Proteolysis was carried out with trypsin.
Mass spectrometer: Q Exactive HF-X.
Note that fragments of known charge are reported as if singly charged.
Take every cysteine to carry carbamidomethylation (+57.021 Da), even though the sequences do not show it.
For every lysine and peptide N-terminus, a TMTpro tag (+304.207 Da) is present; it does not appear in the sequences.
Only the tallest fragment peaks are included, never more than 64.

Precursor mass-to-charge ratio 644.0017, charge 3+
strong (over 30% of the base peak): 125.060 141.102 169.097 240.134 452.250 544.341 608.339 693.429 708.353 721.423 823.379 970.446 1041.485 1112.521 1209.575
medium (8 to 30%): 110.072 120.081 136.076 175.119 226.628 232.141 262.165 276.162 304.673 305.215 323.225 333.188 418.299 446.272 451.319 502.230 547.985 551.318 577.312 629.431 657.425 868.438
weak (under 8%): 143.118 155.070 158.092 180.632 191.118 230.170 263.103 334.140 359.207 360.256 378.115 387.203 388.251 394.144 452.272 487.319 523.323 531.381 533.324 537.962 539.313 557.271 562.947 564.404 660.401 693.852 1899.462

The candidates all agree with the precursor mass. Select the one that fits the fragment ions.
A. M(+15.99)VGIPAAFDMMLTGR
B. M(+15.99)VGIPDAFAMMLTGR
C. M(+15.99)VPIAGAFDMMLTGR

Option A: M(+15.99)VGIPAAFDMMLTGR. Matched b and y ions stand at 15 for A, 12 for B and 11 for C.

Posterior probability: 99%
Annotated peaks: 175.119 -> y1 | 232.141 -> y2 | 333.188 -> y3 | 446.272 -> y4 | 577.312 -> y5 | 708.353 -> y6 | 823.379 -> y7 | 970.446 -> y8 | 1041.485 -> y9 | 1112.521 -> y10 | 1209.575 -> y11 | 452.250 -> b1 | 551.318 -> b2 | 608.339 -> b3 | 721.423 -> b4 | 158.092 -> y1-NH3 | 487.319 -> b2-CH4SO | 544.341 -> b3-CH4SO | 657.425 -> b4-CH4SO | 523.323 -> a2 | 693.429 -> a4 | 141.102 -> int(PA-CO) | 169.097 -> int(PA) | 240.134 -> int(PAA) | 263.103 -> int(FD) | 334.140 -> int(AFD) | 378.115 -> int(DMM) | 387.203 -> int(PAAF) | 394.144 -> int(FDM) | 502.230 -> int(PAAFD) | 120.081 -> Imm-F | 305.215 -> intact tag